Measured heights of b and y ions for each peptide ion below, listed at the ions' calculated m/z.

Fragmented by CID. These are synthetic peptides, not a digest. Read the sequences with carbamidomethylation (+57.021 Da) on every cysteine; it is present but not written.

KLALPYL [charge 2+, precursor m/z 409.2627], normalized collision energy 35
686.424|999[b_6]  576.339|20[y_5]  523.360|160[b_5]  505.302|100[y_4]  426.307|699[b_4]  392.218|719[y_3]  343.715|40[b_6^2+]  313.223|70[b_3]
295.165|70[y_2]  262.184|20[b_5^2+]  242.186|20[b_2]  132.102|200[y_1]

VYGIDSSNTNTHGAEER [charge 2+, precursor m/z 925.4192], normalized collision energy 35
1675.719|180[b_16]  1587.699|110[y_15]  1546.677|340[b_15]  1530.678|30[y_14]  1417.594|779[y_13]  1346.597|140[b_13]  1302.567|899[y_12]  1289.576|539[b_12]
1215.535|400[y_11]  1152.517|90[b_11]  1128.503|370[y_10]  1051.469|70[b_10]  1014.460|360[y_9]  937.426|20[b_9]  913.412|240[y_8]  875.885|410[y_16^2+]
838.363|10[b_16^2+]  836.378|70[b_8]  799.369|370[y_7]  794.353|999[y_15^2+]  765.843|170[y_14^2+]  722.336|10[b_7]  709.321|230[b_14^2+]  698.322|589[y_6]
651.787|400[y_12^2+]  635.304|20[b_6]  608.271|20[y_11^2+]  564.755|20[y_10^2+]  561.263|779[y_5]  548.271|140[b_5]  507.734|20[y_9^2+]  504.241|120[y_4]
433.204|150[y_3]  320.160|110[b_3]  304.162|200[y_2]  263.139|10[b_2]

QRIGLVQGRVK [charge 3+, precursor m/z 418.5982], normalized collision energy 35
686.431|71[y_6]  667.425|321[b_6]  587.362|999[y_5]  568.357|785[b_5]  563.364|250[y_10^2+]  554.341|357[b_10^2+]  504.807|143[b_9^2+]  485.314|107[y_9^2+]
459.304|785[y_4]  455.272|107[b_4]  428.772|18[y_8^2+]  402.282|89[y_3]  400.261|196[y_7^2+]  398.251|178[b_3]  343.719|357[y_6^2+]  334.216|178[b_6^2+]
294.185|178[y_5^2+]  285.167|178[b_2]  230.156|18[y_4^2+]  228.140|36[b_4^2+]  147.113|18[y_1]

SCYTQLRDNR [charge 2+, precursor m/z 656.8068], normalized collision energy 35
1138.495|40[b_9]  1024.452|999[b_8]  909.425|30[b_7]  801.433|10[y_6]  640.240|90[b_5]  613.291|80[y_9^2+]  569.751|10[b_9^2+]  560.290|20[y_4]
533.275|30[y_8^2+]  512.181|10[b_4]  411.133|10[b_3]  404.189|20[y_3]  289.162|490[y_2]  248.070|20[b_2]

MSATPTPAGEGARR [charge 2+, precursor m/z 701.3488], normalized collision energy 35
1227.579|538[b_13]  1183.618|77[y_12]  1112.581|26[y_11]  1011.533|615[y_10]  943.419|154[b_10]  914.480|77[y_9]  814.376|154[b_9]  813.433|410[y_8]
716.380|51[y_7]  686.318|154[b_7]  645.343|102[y_6]  635.829|333[y_13^2+]  614.293|26[b_13^2+]  592.313|743[y_12^2+]  589.265|77[b_6]  588.321|51[y_5]
556.794|512[y_11^2+]  506.270|999[y_10^2+]  488.217|102[b_5]  459.279|538[y_4]  457.744|51[y_9^2+]  391.165|230[b_4]  290.117|102[b_3]  219.080|51[b_2]

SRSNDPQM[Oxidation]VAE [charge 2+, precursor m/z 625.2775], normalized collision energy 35
1102.495|40[b_10]  1031.458|160[b_9]  1006.415|20[y_9]  932.389|60[b_8]  805.340|20[y_7]  785.354|30[b_7]  690.313|110[y_6]  593.260|110[y_5]
581.761|10[y_10^2+]  560.242|140[b_5]  551.751|999[b_10^2+]  516.232|250[b_9^2+]  466.698|20[b_8^2+]  465.201|20[y_4]  445.215|30[b_4]  318.166|20[y_3]
244.140|10[b_2]  219.098|40[y_2]

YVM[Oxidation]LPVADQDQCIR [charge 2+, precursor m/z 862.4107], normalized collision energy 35
1549.703|40[b_13]  1461.682|10[y_12]  1436.618|10[b_12]  1314.647|140[y_11]  1276.588|20[b_11]  1201.563|999[y_10]  1148.529|40[b_10]  1104.510|40[y_9]
1033.502|30[b_9]  1005.442|210[y_8]  934.405|170[y_7]  905.444|40[b_8]  819.378|110[y_6]  790.417|80[b_7]  780.879|20[y_13^2+]  731.345|220[y_12^2+]
719.380|90[b_6]  691.319|70[y_5]  657.827|30[y_11^2+]  620.311|20[b_5]  601.285|100[y_10^2+]  576.292|50[y_4]  523.258|150[b_4]  448.234|40[y_3]
410.174|270[b_3]

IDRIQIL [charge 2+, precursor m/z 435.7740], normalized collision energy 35
757.457|70[y_6]  739.446|769[b_6]  642.430|90[y_5]  626.362|889[b_5]  498.303|100[b_4]  486.329|30[y_4]  385.219|50[b_3]  379.232|10[y_6^2+]
373.245|40[y_3]  370.227|999[b_6^2+]  313.685|210[b_5^2+]  245.186|360[y_2]  229.118|40[b_2]  132.102|100[y_1]

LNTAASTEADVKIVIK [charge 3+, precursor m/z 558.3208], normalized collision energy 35
885.577|10[y_8]  788.378|150[b_8]  780.436|140[y_15^2+]  763.925|20[b_15^2+]  723.414|999[y_14^2+]  707.383|10[b_14^2+]  699.513|30[y_6]  672.890|460[y_13^2+]
659.336|20[b_7]  657.849|10[b_13^2+]  637.372|410[y_12^2+]  601.853|180[y_11^2+]  600.444|20[y_5]  507.813|20[y_9^2+]  472.349|30[y_4]  471.256|40[b_5]
443.292|80[y_8^2+]  400.219|20[b_4]  350.260|80[y_6^2+]  329.182|40[b_3]  228.134|140[b_2]